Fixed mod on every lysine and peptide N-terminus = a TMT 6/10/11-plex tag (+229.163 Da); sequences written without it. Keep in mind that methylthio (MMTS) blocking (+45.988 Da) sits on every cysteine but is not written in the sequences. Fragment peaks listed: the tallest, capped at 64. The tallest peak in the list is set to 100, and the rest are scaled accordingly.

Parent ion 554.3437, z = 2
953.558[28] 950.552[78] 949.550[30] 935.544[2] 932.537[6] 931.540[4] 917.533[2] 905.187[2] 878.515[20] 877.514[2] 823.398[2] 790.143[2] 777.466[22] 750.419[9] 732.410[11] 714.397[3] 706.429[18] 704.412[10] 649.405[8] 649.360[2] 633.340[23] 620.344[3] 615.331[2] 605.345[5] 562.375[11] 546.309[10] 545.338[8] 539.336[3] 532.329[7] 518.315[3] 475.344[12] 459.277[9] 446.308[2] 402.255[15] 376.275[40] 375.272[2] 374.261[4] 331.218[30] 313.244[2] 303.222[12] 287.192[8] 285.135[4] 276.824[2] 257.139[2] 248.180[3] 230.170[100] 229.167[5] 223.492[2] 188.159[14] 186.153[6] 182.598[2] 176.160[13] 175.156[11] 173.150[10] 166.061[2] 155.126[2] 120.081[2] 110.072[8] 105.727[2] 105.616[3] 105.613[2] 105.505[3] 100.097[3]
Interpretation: TAGSSVK (prob. 99%)
PTMs: only the fixed ones
Chemical formula: C42[13C]8H88N10[15N]2O15
Error: +2.5 ppm
Intensity explained: 53%
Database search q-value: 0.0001
Peak annotations: 230.170 whole tag, 376.275 y1, 331.218 b1, 633.340 b5, 777.466 y6, 706.429 y5, 402.255 b2, 475.344 y2, 303.222 a1, 562.375 y3, 732.410 b6, 704.412 a6, 546.309 b4, 459.277 b3, 649.405 y4, 545.338 p-H2O²⁺, 605.345 a5, 374.261 a2, 714.397 b6-H2O, 518.315 a4, 615.331 b5-H2O

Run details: Derived from Oryctolagus cuniculus. LV myocardium lysed in SDC/urea, TCEP/MMTS, acetone precipitation, Lys-C/trypsin digestion, TMT 10-plex labelling and pooling, high-pH reversed-phase fractionation, microflow (HALO C18, 1 mm) or nanoflow LC on Q Exactive Plus, positive mode MS2. Recorded for this sample: strain: New Zealand White; material: left ventricular myocardium; tmt channels: daunorubicin-treated and saline control, 3 animals each. The proteins had been digested by trypsin. The data were collected using HCD fragmentation.